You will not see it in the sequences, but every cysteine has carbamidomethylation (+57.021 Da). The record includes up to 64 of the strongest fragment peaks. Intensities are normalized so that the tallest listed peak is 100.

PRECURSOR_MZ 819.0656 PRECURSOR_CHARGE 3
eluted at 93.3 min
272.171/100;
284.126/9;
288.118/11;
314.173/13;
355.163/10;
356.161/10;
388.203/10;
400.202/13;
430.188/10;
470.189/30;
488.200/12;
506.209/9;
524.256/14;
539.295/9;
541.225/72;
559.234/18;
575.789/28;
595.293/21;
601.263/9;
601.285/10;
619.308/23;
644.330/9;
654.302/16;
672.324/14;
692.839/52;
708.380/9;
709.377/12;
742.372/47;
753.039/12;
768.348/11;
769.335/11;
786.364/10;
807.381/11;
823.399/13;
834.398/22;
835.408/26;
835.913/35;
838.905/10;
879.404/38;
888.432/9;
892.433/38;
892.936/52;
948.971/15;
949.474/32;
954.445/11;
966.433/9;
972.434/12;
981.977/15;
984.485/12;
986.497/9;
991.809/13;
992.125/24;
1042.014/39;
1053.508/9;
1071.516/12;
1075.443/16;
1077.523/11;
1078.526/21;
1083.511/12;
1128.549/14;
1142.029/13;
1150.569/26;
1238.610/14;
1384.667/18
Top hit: EATADALNWVFSPMVDIAHDPR (confidence 0.95)
Modified residues: none; Theoretical neutral mass: 2454.1638 Da; Share of listed intensity explained: 71%; Backbone bonds with an ion: 16 of 21; Observed mass: 2454.175 Da; Order taken from the database: E1-T3, M14-V15, H19-D20, P21-R22
Fragment matches: 272.171: y2, 284.126: b3-H2O, 288.118: int(TAD), 355.163: b4-H2O, 470.189: b5-H2O, 488.200: b5, 524.256: y4, 541.225: b6-H2O, 559.234: b6, 575.789: y10^2, 595.293: y5, 619.308: y11^2, 654.302: b7-H2O, 672.324: b7, 692.839: y12^2, 708.380: y6, 742.372: y13^2, 768.348: b8-H2O, 769.335: b8-NH3, 786.364: b8, 823.399: y7, 835.408: y14^2, 835.913: y14^2+i, 892.433: y15^2, 892.936: y15^2+i, 948.971: y16^2, 949.474: y16^2+i, 954.445: b9-H2O, 972.434: b9, 984.485: y17^2, 1042.014: y18^2, 1053.508: y9, 1071.516: b10, 1077.523: y19^2, 1083.511: b20-H2O^2, 1150.569: y10, 1384.667: y12

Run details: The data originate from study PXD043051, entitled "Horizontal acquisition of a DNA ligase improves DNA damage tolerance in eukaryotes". Source species: Adineta vaga. Recorded for this sample: material: whole animal soluble protein extract. Digested with trypsin. These spectra were measured on timsTOF Pro.